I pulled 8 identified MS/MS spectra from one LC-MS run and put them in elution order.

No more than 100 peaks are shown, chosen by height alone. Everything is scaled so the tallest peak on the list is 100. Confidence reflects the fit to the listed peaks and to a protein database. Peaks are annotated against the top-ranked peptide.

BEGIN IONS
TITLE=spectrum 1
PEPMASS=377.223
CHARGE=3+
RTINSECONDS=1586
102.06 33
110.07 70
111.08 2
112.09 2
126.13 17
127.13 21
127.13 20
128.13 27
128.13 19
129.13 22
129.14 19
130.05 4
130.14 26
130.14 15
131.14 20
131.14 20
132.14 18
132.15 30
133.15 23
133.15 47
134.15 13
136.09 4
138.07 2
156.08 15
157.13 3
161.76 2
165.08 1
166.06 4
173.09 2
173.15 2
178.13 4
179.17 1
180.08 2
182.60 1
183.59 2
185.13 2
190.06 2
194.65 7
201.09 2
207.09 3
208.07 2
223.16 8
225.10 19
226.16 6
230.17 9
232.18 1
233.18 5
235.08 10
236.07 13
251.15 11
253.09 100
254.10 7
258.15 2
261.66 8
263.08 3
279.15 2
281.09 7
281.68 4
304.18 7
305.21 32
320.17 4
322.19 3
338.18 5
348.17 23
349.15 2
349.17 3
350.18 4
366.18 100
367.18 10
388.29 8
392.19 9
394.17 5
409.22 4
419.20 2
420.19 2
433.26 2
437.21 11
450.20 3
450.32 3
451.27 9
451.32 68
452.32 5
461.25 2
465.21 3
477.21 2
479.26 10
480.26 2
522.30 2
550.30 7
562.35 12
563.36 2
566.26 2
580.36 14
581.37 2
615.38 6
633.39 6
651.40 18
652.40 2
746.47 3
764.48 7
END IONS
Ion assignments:
102.06	imm. E
110.07	imm. H
111.08	imm. H M+1
126.13	reporter
127.13	reporter
127.13	reporter
128.13	reporter
128.13	reporter
129.13	reporter
129.14	reporter
130.14	reporter
130.14	reporter
131.14	reporter
131.14	reporter
132.14	reporter
132.15	reporter
133.15	reporter
133.15	reporter
134.15	reporter
157.13	internal LA-CO
173.09	internal AE-CO
183.59	b3++
185.13	internal LA
201.09	internal AE
223.16	internal HL-CO
225.10	internal DH-CO
226.16	y1++
251.15	internal HL
253.09	internal DH
254.10	internal DH M+1
281.68	y2-H2O++
305.21	intact tag
322.19	internal HLA
338.18	a3
348.17	b3-H2O
349.17	b3-H2O M+1
366.18	b3
367.18	b3 M+1
437.21	internal DHLA
451.27	y5++
451.32	y1
452.32	y1 M+1
461.25	b4-H2O
479.26	b4
480.26	b4 M+1
522.30	a5
550.30	b5
562.35	y2-H2O
563.36	y2-H2O M+1
580.36	y2
581.37	y2 M+1
633.39	y3-H2O
651.40	y3
652.40	y3 M+1
746.47	y4-H2O
764.48	y4
Top candidate: LDHLAEK[+304.2071] (confidence 0.95)

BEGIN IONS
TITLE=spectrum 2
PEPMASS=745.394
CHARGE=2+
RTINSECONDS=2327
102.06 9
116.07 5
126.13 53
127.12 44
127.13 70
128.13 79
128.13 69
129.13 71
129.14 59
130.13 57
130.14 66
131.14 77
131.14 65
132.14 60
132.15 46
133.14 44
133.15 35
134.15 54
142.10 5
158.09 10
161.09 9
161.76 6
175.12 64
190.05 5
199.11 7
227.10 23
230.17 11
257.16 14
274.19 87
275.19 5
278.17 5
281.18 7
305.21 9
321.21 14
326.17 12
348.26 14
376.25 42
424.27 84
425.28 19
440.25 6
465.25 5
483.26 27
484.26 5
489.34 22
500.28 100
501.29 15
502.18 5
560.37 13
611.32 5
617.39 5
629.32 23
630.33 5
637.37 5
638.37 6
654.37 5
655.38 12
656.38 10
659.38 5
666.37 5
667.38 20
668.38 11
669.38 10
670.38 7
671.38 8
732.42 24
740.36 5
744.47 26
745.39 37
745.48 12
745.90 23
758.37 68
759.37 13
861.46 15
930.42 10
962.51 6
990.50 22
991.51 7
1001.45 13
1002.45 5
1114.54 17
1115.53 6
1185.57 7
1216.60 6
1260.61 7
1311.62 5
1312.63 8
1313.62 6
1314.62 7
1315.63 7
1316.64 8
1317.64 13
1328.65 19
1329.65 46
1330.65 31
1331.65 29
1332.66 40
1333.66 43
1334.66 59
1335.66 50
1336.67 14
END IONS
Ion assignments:
102.06	imm. E
126.13	reporter
127.12	reporter
127.13	reporter
128.13	reporter
128.13	reporter
129.13	reporter
129.14	reporter
130.13	reporter
130.14	reporter
131.14	reporter
131.14	reporter
132.14	reporter
132.15	reporter
133.14	reporter
133.15	reporter
134.15	reporter
158.09	y1-NH3
175.12	y1
199.11	internal EP-CO
227.10	internal EP
257.16	y2-NH3
274.19	y2
275.19	y2 M+1
305.21	intact tag
326.17	internal PEV
348.26	a1
376.25	b1
483.26	y4-NH3
484.26	y4-NH3 M+1
489.34	b2
500.28	y4
501.29	y4 M+1
560.37	b3
611.32	y5-H2O
617.39	b4
629.32	y5
630.33	y5 M+1
732.42	b5
740.36	y6-H2O
745.39	precursor++
745.90	precursor++ M+1
758.37	y6
759.37	y6 M+1
861.46	b6
930.42	y8
962.51	a7
990.50	b7
991.51	b7 M+1
1001.45	y9
1002.45	y9 M+1
1114.54	y10
1115.53	y10 M+1
1216.60	b9
Top candidate: [+304.2071]-ALAGDEEPEVR (confidence 0.99)

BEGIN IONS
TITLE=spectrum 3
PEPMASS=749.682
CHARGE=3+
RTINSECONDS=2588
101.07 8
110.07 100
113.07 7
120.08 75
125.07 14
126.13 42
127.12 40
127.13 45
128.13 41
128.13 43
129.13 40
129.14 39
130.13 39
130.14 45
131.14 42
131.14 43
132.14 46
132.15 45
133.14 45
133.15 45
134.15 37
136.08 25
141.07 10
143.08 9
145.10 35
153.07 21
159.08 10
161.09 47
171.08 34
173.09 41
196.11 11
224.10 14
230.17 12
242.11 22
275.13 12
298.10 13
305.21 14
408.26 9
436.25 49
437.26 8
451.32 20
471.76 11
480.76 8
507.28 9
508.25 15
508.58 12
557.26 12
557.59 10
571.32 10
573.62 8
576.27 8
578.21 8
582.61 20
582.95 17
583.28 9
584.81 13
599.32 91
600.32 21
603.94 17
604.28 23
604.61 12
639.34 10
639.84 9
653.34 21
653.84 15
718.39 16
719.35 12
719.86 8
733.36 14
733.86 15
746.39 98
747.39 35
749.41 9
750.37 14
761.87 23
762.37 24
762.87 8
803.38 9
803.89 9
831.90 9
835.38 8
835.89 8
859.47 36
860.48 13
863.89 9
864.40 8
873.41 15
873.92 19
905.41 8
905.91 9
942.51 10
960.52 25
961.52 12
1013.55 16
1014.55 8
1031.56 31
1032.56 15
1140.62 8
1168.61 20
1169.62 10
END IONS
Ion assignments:
110.07	imm. H
120.08	imm. F
126.13	reporter
127.12	reporter
127.13	reporter
128.13	reporter
128.13	reporter
129.13	reporter
129.14	reporter
130.13	reporter
130.14	reporter
131.14	reporter
131.14	reporter
132.14	reporter
132.15	reporter
133.14	reporter
133.15	reporter
134.15	reporter
136.08	imm. Y
141.07	internal GT-H2O
143.08	y2-H2O
145.10	internal TA-CO
159.08	internal GT
161.09	y2
173.09	internal TA
275.13	internal HH
298.10	internal HC[+57.0215]
305.21	intact tag
408.26	a1
436.25	b1
437.26	b1 M+1
571.32	a2
584.81	b7++
599.32	b2
600.32	b2 M+1
653.34	b8++
653.84	b8++ M+1
718.39	a3
733.36	b9++
733.86	b9++ M+1
746.39	b3
747.39	b3 M+1
761.87	b10++
762.37	b10++ M+1
762.87	b10++ M+2
835.38	b11++
835.89	b11++ M+1
859.47	b4
860.48	b4 M+1
863.89	b12++
864.40	b12++ M+1
905.41	b13-H2O++
905.91	b13-H2O++ M+1
942.51	b5-H2O
960.52	b5
961.52	b5 M+1
1013.55	b6-H2O
1014.55	b6-H2O M+1
1031.56	b6
1032.56	b6 M+1
1140.62	a7
1168.61	b7
1169.62	b7 M+1
Top candidate: [+304.2071]-MYFLTAHHC[+57.0215]GM[+15.9949]GTASTAA (confidence 0.99)

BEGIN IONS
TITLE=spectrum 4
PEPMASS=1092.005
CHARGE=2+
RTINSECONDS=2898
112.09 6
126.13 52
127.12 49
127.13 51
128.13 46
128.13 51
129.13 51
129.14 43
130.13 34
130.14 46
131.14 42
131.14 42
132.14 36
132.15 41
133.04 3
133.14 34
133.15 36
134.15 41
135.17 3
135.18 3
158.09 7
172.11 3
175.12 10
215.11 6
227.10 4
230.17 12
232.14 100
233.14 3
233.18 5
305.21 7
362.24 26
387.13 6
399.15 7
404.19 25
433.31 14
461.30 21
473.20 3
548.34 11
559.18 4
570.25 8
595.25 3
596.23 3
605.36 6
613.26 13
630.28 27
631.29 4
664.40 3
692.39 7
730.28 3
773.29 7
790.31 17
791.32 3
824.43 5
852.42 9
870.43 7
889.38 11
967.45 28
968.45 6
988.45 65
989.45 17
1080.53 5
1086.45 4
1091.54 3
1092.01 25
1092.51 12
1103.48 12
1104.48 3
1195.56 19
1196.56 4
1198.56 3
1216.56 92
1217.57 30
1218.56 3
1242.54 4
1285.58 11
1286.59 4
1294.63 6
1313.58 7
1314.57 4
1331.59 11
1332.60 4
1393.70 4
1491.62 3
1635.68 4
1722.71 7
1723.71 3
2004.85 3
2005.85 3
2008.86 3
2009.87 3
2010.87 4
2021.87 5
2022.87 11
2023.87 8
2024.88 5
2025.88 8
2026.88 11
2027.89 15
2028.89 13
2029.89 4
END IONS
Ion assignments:
112.09	imm. R-NH3
126.13	reporter
127.12	reporter
127.13	reporter
128.13	reporter
128.13	reporter
129.13	reporter
129.14	reporter
130.13	reporter
130.14	reporter
131.14	reporter
131.14	reporter
132.14	reporter
132.15	reporter
133.04	imm. C(cam)
133.14	reporter
133.15	reporter
134.15	reporter
158.09	y1-NH3
175.12	y1
215.11	y2-NH3
227.10	internal PE
232.14	y2
233.14	y2 M+1
305.21	intact tag
362.24	b1
387.13	internal C[+57.0215]PE
399.15	internal PEGD
404.19	y4
433.31	a2
461.30	b2
548.34	b3
605.36	b4
613.26	y6-NH3
630.28	y6
631.29	y6 M+1
664.40	a5
692.39	b5
773.29	y7-NH3
790.31	y7
791.32	y7 M+1
824.43	a6
852.42	b6
889.38	y8
967.45	b7
968.45	b7 M+1
988.45	y9
989.45	y9 M+1
1080.53	b8
1086.45	y10-NH3
1092.01	precursor++
1092.51	precursor++ M+1
1103.48	y10
1104.48	y10 M+1
1195.56	b9
1196.56	b9 M+1
1198.56	y11-H2O
1216.56	y11
1217.57	y11 M+1
1218.56	y11 M+2
1294.63	b10
1313.58	y12-H2O
1314.57	y12-H2O M+1
1331.59	y12
1332.60	y12 M+1
1393.70	b11
1491.62	y13
1635.68	y15
1722.71	y16
1723.71	y16 M+1
Top candidate: [+304.2071]-GVSGSC[+57.0215]N[+0.9840]IDVVC[+57.0215]PEGDGR (confidence 0.99)

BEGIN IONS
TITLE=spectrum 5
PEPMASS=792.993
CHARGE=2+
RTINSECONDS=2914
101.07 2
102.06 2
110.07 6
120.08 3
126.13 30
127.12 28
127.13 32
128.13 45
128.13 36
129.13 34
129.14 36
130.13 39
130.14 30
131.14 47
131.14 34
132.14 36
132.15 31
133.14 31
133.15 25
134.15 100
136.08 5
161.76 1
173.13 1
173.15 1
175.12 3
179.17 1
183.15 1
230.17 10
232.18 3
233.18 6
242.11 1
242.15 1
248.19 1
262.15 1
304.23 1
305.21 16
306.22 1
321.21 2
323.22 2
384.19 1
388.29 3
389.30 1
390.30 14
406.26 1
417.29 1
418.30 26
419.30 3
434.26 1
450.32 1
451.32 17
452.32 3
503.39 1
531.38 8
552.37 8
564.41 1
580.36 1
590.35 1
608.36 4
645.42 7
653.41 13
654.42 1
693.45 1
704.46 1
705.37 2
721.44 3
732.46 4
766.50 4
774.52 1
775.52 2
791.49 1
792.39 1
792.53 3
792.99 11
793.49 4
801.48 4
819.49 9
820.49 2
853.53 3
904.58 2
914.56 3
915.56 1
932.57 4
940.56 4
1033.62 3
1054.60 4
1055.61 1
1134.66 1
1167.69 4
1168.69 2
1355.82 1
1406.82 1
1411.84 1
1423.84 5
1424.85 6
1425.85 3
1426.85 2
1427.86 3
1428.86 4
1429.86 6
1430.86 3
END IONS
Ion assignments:
126.13	reporter
127.12	reporter
127.13	reporter
128.13	reporter
128.13	reporter
129.13	reporter
129.14	reporter
130.13	reporter
130.14	reporter
131.14	reporter
131.14	reporter
132.14	reporter
132.15	reporter
133.14	reporter
133.15	reporter
134.15	reporter
305.21	intact tag
306.22	intact tag M+1
390.30	a1
418.30	b1
419.30	b1 M+1
451.32	y1
452.32	y1 M+1
503.39	a2
531.38	b2
552.37	y2
645.42	b3
653.41	y3
654.42	y3 M+1
704.46	a4
732.46	b4
766.50	y4
791.49	a5
792.99	precursor++
793.49	precursor++ M+1
801.48	b5-H2O
819.49	b5
820.49	b5 M+1
853.53	y5
904.58	a6
914.56	b6-H2O
932.57	b6
940.56	y6
1033.62	b7
1054.60	y7
1055.61	y7 M+1
1134.66	b8
1167.69	y8
1168.69	y8 M+1
Top candidate: [+304.2071]-IINSSITTK[+304.2071] (confidence 0.99)

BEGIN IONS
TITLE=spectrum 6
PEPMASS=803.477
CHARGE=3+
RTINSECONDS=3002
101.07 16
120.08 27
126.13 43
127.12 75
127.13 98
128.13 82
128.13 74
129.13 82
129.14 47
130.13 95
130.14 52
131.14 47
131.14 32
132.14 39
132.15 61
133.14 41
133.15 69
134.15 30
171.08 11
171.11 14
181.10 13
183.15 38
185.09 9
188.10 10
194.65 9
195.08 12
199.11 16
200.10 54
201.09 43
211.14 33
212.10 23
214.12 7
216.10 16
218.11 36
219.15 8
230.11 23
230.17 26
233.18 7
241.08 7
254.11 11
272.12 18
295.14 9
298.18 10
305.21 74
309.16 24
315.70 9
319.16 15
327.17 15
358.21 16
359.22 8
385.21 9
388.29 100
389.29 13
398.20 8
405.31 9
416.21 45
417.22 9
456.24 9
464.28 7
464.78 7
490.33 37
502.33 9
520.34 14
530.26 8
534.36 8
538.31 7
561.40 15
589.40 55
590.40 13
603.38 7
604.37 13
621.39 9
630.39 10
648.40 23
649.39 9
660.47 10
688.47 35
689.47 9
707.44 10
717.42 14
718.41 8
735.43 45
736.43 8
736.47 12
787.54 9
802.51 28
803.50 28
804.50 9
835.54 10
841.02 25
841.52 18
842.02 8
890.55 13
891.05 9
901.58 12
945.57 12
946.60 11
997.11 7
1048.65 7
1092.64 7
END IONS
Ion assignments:
101.07	imm. Q
120.08	imm. F
126.13	reporter
127.12	reporter
127.13	reporter
128.13	reporter
128.13	reporter
129.13	reporter
129.14	reporter
130.13	reporter
130.14	reporter
131.14	reporter
131.14	reporter
132.14	reporter
132.15	reporter
133.14	reporter
133.15	reporter
134.15	reporter
188.10	a2
200.10	y2-H2O
201.09	y2-NH3
216.10	b2
218.11	y2
298.18	internal SPL
305.21	intact tag
309.16	internal PTQ-H2O
315.70	b3-H2O++
319.16	y3
327.17	internal PTQ
358.21	internal PLF
359.22	internal PLF M+1
398.20	y4-H2O
416.21	y4
417.22	y4 M+1
464.28	b6-H2O++
464.78	b6-NH3++
530.26	y5
538.31	b7-NH3++
589.40	internal VGK[+304.2071]
590.40	internal VGK[+304.2071] M+1
603.38	internal TK[+304.2071]S-H2O
621.39	internal TK[+304.2071]S
630.39	b3-H2O
648.40	b3
688.47	internal VGK[+304.2071]V
689.47	internal VGK[+304.2071]V M+1
707.44	a4
717.42	b4-H2O
718.41	b4-NH3
735.43	b4
736.43	b4 M+1
736.47	internal FVGK[+304.2071]
841.02	b10++
841.52	b10++ M+1
842.02	b10++ M+2
890.55	b11++
891.05	b11++ M+1
945.57	b6
946.60	internal PLFVGK[+304.2071]
997.11	b13++
1092.64	b7
Top candidate: NTK[+304.2071]SPLFVGK[+304.2071]VVNPTQA (confidence 0.99)

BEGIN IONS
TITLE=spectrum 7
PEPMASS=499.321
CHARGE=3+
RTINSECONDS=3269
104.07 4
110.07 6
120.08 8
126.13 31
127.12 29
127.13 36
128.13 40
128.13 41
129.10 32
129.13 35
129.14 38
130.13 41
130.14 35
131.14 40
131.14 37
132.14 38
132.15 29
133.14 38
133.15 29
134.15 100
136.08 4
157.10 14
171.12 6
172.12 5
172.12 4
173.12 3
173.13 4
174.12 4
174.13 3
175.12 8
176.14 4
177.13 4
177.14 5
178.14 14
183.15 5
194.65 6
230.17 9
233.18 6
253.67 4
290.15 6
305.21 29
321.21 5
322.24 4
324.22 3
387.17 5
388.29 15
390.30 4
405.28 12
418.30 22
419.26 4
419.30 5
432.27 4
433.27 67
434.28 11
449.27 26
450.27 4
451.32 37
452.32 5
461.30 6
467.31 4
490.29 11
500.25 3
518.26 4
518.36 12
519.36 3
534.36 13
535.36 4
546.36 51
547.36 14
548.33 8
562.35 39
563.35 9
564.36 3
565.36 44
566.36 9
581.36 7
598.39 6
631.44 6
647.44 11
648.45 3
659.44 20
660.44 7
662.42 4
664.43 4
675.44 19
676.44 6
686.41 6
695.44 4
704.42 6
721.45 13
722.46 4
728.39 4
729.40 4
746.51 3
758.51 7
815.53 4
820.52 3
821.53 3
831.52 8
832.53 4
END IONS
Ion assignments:
126.13	reporter
127.12	reporter
127.13	reporter
128.13	reporter
128.13	reporter
129.13	reporter
129.14	reporter
130.13	reporter
130.14	reporter
131.14	reporter
131.14	reporter
132.14	reporter
132.15	reporter
133.14	reporter
133.15	reporter
134.15	reporter
305.21	intact tag
390.30	a1
418.30	b1
419.30	b1 M+1
451.32	y1
452.32	y1 M+1
467.31	y5++
534.36	a3
535.36	a3 M+1
548.33	y2-NH3
562.35	b3
563.35	b3 M+1
564.36	b3 M+2
565.36	y2
566.36	y2 M+1
647.44	a4
648.45	a4 M+1
675.44	b4
676.44	b4 M+1
Top candidate: [+304.2071]-IGSLVRNK[+304.2071] selected as M+1 (confidence 0.90)

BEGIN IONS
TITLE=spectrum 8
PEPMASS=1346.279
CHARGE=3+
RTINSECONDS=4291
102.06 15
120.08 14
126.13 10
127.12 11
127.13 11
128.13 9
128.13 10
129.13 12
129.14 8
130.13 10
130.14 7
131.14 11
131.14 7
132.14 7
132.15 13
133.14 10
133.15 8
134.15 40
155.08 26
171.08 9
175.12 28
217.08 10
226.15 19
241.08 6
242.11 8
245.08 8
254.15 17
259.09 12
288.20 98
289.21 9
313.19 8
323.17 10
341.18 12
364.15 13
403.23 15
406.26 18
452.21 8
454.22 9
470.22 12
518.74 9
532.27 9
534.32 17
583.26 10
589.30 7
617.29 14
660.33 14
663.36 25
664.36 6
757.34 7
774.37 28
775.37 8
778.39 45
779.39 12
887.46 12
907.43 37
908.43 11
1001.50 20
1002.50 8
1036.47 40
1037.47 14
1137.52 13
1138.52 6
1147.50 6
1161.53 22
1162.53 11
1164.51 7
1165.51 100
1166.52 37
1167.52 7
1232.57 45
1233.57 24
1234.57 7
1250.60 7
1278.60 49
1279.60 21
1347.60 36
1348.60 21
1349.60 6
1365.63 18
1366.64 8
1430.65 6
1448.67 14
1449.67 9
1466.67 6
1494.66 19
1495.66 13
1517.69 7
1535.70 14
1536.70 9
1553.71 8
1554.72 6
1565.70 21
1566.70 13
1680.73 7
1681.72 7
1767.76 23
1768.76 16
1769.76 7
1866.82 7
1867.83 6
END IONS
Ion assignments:
102.06	imm. E
120.08	imm. F
126.13	reporter
127.12	reporter
127.13	reporter
128.13	reporter
128.13	reporter
129.13	reporter
129.14	reporter
130.13	reporter
130.14	reporter
131.14	reporter
131.14	reporter
132.14	reporter
132.15	reporter
133.14	reporter
133.15	reporter
134.15	reporter
155.08	internal PG
175.12	y1
217.08	internal SE
241.08	internal EE-H2O
242.11	internal SPG
245.08	internal ED
254.15	internal PGV
259.09	internal EE
288.20	y2
289.21	y2 M+1
341.18	internal SPGV
364.15	internal SEF
403.23	y3
406.26	b1
470.22	internal PGVSE
532.27	y4
534.32	b2
617.29	internal PGVSEF
660.33	y5
663.36	b3
664.36	b3 M+1
757.34	y6-NH3
774.37	y6
775.37	y6 M+1
778.39	b4
779.39	b4 M+1
887.46	y7
907.43	b5
908.43	b5 M+1
1001.50	y8
1002.50	y8 M+1
1036.47	b6
1037.47	b6 M+1
1137.52	a7
1138.52	a7 M+1
1147.50	b7-H2O
1161.53	y9
1162.53	y9 M+1
1165.51	b7
1166.52	b7 M+1
1167.52	b7 M+2
1232.57	y10
1233.57	y10 M+1
1234.57	y10 M+2
1250.60	a8
1278.60	b8
1279.60	b8 M+1
1365.63	b9
1366.64	b9 M+1
1448.67	b10-H2O
1449.67	b10-H2O M+1
1466.67	b10
1494.66	y12
1495.66	y12 M+1
1535.70	b11-H2O
1536.70	b11-H2O M+1
1553.71	b11
1554.72	b11 M+1
1565.70	y13
1566.70	y13 M+1
1680.73	y14
1681.72	y14 M+1
1767.76	y15
1768.76	y15 M+1
1769.76	y15 M+2
1866.82	y16
1867.83	y16 M+1
Top candidate: [+304.2071]-TQEDEEEISTSPGVSEFVSDAFDAC[+57.0215]NLNQEDLR selected as M+1 (confidence 0.99)

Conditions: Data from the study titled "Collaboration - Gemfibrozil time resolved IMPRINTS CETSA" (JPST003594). Sample source (organism): Homo sapiens. Time-resolved IMPRINTS-CETSA (thermal shift proteomics) study of PC3 prostate cancer cells treated with 1 mM gemfibrozil, to find proteins whose thermal stability changes over time after treatment. DMSO control and four treatment times (30 min, 2 h, 6 h, 12 h) in three biological replicates were TMT16-multiplexed per heating temperature and fractionated before LC-MS. Sample details: strain: PC3; fraction: 18. The protein sample was treated with trypsin for digestion. Run on Q Exactive, fragmented with HCD.